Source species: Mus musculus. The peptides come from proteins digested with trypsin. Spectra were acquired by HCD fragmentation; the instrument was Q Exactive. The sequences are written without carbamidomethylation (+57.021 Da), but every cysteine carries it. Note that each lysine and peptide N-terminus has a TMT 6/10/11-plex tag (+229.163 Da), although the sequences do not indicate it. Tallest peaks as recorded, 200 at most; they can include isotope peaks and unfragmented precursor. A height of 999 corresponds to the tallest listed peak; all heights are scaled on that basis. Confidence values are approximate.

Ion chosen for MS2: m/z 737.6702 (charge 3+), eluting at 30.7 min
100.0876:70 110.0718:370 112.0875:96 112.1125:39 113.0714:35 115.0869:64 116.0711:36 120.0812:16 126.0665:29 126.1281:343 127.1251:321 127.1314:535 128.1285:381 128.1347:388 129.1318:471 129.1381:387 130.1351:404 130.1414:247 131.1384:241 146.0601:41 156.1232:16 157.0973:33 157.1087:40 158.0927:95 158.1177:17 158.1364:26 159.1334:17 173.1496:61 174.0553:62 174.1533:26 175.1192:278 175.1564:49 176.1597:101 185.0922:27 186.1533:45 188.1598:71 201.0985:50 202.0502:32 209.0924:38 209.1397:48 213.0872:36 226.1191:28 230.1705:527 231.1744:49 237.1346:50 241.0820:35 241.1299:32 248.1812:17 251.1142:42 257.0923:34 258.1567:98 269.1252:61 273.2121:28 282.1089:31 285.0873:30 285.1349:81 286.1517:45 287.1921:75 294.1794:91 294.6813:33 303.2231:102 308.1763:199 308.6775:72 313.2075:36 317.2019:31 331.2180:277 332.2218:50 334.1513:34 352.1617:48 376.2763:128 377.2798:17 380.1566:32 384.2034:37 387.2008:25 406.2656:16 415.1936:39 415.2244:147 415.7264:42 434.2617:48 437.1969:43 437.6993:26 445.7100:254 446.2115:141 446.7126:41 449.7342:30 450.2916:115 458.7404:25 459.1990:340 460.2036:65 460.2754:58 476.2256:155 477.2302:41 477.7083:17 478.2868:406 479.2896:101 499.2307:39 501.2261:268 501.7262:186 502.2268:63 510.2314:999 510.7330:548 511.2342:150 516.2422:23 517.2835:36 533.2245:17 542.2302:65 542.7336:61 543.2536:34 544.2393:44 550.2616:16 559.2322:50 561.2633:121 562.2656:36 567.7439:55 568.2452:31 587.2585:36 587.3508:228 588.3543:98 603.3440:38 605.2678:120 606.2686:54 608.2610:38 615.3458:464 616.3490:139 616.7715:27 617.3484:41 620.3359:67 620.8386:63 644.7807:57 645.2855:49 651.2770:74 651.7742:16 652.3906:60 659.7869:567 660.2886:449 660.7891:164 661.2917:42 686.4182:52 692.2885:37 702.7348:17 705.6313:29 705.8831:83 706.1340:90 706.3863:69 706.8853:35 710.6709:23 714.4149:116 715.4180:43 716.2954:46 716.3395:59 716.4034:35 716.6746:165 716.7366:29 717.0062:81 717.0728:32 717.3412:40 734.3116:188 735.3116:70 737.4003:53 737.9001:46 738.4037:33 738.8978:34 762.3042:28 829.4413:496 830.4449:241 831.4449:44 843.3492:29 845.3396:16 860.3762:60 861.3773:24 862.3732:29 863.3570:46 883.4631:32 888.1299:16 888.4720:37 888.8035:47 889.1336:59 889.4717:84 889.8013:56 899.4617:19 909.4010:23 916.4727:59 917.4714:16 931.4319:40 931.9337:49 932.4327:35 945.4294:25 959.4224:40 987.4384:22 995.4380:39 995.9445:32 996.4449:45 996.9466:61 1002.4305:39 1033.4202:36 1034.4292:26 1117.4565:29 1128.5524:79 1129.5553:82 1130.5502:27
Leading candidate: TFHVDSPDEREEW[Dioxidation]M[Oxidation]R
Estimated probability: 85%
PTMs: dioxidation on W13 and oxidation on M14 | Molecular formula: C91[13C]4H140N25[15N]O33S | Theoretical neutral mass: 2209.9901 Da | Error: -0.6 ppm | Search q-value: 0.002 | Source protein: RAC-beta serine/threonine-protein kinase (Akt2, Q60823) | Residues: 87-101 | Protein's organism: Mus musculus
Interpreted peaks: immonium H = 110.0718, immonium R-NH3 = 112.0875, immonium F = 120.0812, reporter = 126.1281, reporter = 127.1251, reporter = 127.1314, reporter = 128.1285, reporter = 128.1347, reporter = 129.1318, reporter = 129.1381, reporter = 130.1351, reporter = 130.1414, reporter = 131.1384, y1-H2O = 157.1087, y1-NH3 = 158.0927, y1 = 175.1192, whole tag = 230.1705, whole tag isotope = 231.1744, y2-CH4SO = 258.1567, a1 = 303.2231, b3++ = 308.1763, b3++ isotope = 308.6775, b1 = 331.2180, b1 isotope = 332.2218, internal HVD = 352.1617, internal FHV = 384.2034, internal ERE = 415.1936, b5++ = 415.2244, b5++ isotope = 415.7264, y6-CH4SO++ = 445.7100, y6-CH4SO++ isotope = 446.2115, y6-CH4SO++ 2nd isotope = 446.7126, b6-H2O++ = 449.7342, a2 = 450.2916, b6++ = 458.7404, b2-H2O = 460.2754, y3-CH4SO = 476.2256, y3-CH4SO isotope = 477.2302, y6++ = 477.7083, b2 = 478.2868, b2 isotope = 479.2896, internal FHVD = 499.2307, y7-CH4SO++ = 510.2314, y7-CH4SO++ isotope = 510.7330, y7-CH4SO++ 2nd isotope = 511.2342, y7-H2O++ = 533.2245, y7++ = 542.2302, y7++ isotope = 542.7336, internal EREE = 544.2393, a3 = 587.3508, a3 isotope = 588.3543, y4-CH4SO = 605.2678, y4-CH4SO isotope = 606.2686, b3 = 615.3458, b3 isotope = 616.3490, b3 2nd isotope = 617.3484, a4 = 686.4182, b4 = 714.4149, b4 isotope = 715.4180, precursor-CH4SO+++ = 716.3395, y5-CH4SO = 734.3116, y5-CH4SO isotope = 735.3116, b5 = 829.4413, b5 isotope = 830.4449, b5 2nd isotope = 831.4449, b6 = 916.4727, b6 isotope = 917.4714, b13++ = 945.4294, b8 = 1128.5524, b8 isotope = 1129.5553, b8 2nd isotope = 1130.5502